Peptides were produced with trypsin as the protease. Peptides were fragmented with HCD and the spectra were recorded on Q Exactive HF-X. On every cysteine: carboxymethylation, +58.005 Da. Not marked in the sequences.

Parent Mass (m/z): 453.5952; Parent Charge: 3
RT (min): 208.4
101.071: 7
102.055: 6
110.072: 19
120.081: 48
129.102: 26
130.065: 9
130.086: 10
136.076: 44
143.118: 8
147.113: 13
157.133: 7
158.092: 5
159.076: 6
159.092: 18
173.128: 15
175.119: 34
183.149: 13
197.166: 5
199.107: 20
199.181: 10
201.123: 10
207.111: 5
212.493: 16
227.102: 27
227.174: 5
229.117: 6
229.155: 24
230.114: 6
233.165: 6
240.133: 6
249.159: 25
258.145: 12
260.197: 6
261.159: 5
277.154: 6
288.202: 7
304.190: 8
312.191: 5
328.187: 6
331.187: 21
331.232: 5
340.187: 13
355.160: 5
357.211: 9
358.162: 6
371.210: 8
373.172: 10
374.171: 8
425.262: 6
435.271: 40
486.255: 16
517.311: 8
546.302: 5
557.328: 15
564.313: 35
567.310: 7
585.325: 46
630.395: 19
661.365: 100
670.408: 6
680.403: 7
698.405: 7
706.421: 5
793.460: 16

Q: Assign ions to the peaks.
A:
m/z 175.119: y1
m/z 288.202: y2
m/z 435.271: y3
m/z 564.313: y4
m/z 661.365: y5
m/z 331.187: y5 2+
m/z 258.145: b2
m/z 373.172: b3
m/z 486.255: b4
m/z 585.325: b5
m/z 698.405: b6
m/z 158.092: y1-NH3
m/z 546.302: y4-H2O
m/z 240.133: b2-H2O
m/z 355.160: b3-H2O
m/z 567.310: b5-H2O
m/z 680.403: b6-H2O
m/z 557.328: a5
m/z 670.408: a6
m/z 199.107: int PE-CO
m/z 201.123: int DL-CO
m/z 227.102: int PE
m/z 229.117: int DL
m/z 233.165: int FL-CO
m/z 261.159: int FL
m/z 328.187: int DLV
m/z 340.187: int LPE
m/z 358.162: int EDL
m/z 374.171: int PEF
m/z 102.055: immonium E
m/z 120.081: immonium F

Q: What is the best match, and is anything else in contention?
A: KEDLVLPEFLR, probability 0.99